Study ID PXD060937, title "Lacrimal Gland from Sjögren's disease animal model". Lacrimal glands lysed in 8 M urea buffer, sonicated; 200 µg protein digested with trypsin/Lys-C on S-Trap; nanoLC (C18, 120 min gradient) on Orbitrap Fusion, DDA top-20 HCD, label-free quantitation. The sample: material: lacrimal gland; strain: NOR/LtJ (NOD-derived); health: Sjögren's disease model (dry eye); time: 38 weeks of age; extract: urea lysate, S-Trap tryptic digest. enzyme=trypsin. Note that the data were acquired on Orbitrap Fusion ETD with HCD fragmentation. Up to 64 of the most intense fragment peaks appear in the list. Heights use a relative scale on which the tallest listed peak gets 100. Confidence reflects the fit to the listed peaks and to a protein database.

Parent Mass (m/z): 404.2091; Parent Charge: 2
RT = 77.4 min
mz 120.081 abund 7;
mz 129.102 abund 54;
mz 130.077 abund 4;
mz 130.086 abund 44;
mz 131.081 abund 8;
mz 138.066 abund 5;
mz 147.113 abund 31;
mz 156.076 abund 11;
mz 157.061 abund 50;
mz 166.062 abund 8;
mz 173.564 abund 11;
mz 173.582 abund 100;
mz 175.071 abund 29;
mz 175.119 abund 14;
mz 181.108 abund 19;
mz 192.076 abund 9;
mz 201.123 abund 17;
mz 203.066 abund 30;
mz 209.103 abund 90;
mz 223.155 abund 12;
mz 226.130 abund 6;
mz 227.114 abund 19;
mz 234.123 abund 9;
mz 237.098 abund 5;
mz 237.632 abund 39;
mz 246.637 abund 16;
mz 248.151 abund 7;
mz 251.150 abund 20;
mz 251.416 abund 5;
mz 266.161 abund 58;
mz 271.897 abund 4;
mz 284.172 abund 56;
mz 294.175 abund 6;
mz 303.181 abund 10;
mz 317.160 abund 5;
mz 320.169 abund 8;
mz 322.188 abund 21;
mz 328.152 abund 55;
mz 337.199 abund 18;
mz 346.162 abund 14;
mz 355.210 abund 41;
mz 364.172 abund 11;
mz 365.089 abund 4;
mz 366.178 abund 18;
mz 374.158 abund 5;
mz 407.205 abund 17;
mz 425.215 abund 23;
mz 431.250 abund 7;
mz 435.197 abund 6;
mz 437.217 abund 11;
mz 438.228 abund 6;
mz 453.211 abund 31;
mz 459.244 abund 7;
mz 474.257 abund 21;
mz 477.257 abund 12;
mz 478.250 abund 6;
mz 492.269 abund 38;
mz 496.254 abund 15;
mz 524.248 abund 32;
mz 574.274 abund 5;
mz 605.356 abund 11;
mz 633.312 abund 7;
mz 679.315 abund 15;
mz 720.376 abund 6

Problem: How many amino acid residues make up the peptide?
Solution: The peptide has 7 residues.

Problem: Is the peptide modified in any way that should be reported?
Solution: No, none to report.

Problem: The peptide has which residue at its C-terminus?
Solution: That is lysine (K).

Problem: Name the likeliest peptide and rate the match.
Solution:
  SDLHAHK (99%)

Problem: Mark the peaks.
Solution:
y1-H2O: 129.10
y1-NH3: 130.09
y1: 147.11
a2: 175.07
b2: 203.07
y4++: 246.64
y2-H2O: 266.16
y2: 284.17
y5++: 303.18
internal-LHA: 322.19
y3-H2O: 337.20
internal-HAH: 346.16
y3: 355.21
internal-DLH: 366.18
a4: 425.22
b4-H2O: 435.20
internal-DLHA: 437.22
b4: 453.21
internal-LHAH: 459.24
y4-H2O: 474.26
y4: 492.27
a5: 496.25
b5: 524.25
y5: 605.36
y6: 720.38

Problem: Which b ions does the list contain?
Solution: b2, b4 and b5.

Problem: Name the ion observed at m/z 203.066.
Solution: You are looking at b2 at m/z 203.066, which corresponds to the first 2 residues (SD), charge 1+.

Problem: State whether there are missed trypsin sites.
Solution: No.

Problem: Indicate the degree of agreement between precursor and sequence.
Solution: m/z calculated: 404.2090. Resulting error: +0.2 ppm.